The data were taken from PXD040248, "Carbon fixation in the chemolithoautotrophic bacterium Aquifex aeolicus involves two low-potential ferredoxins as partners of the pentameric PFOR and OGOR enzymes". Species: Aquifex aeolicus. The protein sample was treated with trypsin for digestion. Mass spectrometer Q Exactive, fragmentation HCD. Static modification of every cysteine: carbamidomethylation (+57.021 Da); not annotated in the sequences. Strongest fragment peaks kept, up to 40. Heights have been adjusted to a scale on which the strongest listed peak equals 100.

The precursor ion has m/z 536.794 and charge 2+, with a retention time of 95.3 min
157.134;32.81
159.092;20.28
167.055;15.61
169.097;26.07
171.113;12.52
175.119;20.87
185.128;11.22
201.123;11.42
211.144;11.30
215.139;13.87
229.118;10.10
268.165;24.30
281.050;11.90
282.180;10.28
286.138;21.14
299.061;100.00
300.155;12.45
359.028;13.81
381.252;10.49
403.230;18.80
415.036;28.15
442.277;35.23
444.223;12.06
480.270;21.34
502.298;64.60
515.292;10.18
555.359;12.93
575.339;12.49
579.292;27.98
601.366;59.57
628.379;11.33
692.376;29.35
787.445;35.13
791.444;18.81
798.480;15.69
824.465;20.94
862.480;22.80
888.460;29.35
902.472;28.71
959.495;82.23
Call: IGDWVVVER
Estimated confidence: very high, 99%
Modifications: none
Elemental formula: C49H77N13O14
Explained intensity: 37%
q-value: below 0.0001
Protein: DNA ligase (ligA, O66880)
Protein positions: 401-409
Organism: Aquifex aeolicus
Measured neutral mass: 1071.573 Da
Order taken from the database: V7-E8
Fragment ions: 159.09 is imm(W), 171.11 is b2, 175.12 is y1, 286.14 is b3, 403.23 is y3, 502.30 is y4, 601.37 is y5, 787.45 is y6, 902.47 is y7, 959.50 is y8
Looks chimeric with: AIDAM(ox)IPIGR/2 at m/z 536.79, with 185.13 is b2, 300.16 is b3, 442.28 is y4, 555.36 is y5, 888.46 is y8